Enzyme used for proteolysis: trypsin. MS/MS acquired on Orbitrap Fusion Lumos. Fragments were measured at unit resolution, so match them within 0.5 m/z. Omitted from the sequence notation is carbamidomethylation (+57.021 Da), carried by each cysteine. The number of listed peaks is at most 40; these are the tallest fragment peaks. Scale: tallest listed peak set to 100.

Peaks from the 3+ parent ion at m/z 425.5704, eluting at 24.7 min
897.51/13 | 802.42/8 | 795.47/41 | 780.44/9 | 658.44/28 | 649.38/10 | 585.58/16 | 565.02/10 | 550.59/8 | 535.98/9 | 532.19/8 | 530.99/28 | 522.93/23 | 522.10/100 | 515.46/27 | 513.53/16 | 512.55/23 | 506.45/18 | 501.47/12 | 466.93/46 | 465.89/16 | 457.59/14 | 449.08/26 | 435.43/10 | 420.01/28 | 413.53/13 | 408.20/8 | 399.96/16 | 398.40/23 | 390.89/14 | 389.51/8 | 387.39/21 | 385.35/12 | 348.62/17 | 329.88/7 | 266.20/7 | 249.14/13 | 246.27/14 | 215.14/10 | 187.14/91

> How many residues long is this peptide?
Its length is 11 residues.

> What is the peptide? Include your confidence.
DVQHHGQKVVK (secure)

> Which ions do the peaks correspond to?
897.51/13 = ? | 802.42/8 = b7 | 795.47/41 = y7 | 780.44/9 = ? | 658.44/28 = y6 | 649.38/10 = ? | 585.58/16 = ? | 565.02/10 = b10^2 | 550.59/8 = ? | 535.98/9 = ? | 532.19/8 = ? | 530.99/28 = y9^2 | 522.93/23 = ? | 522.10/100 = ? | 515.46/27 = b9^2 | 513.53/16 = ? | 512.55/23 = ? | 506.45/18 = b9-H2O^2 | 501.47/12 = ? | 466.93/46 = y8^2 | 465.89/16 = b8^2 | 457.59/14 = ? | 449.08/26 = ? | 435.43/10 = ? | 420.01/28 = ? | 413.53/13 = ? | 408.20/8 = ? | 399.96/16 = ? | 398.40/23 = y7^2 | 390.89/14 = ? | 389.51/8 = ? | 387.39/21 = y10^3 | 385.35/12 = ? | 348.62/17 = ? | 329.88/7 = y6^2 | 266.20/7 = y7^3 | 249.14/13 = ? | 246.27/14 = y2 | 215.14/10 = b2 | 187.14/91 = a2

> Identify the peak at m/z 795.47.
Identity of m/z 795.47: y7 - the last 7 residues (HGQKVVK), charge 1+.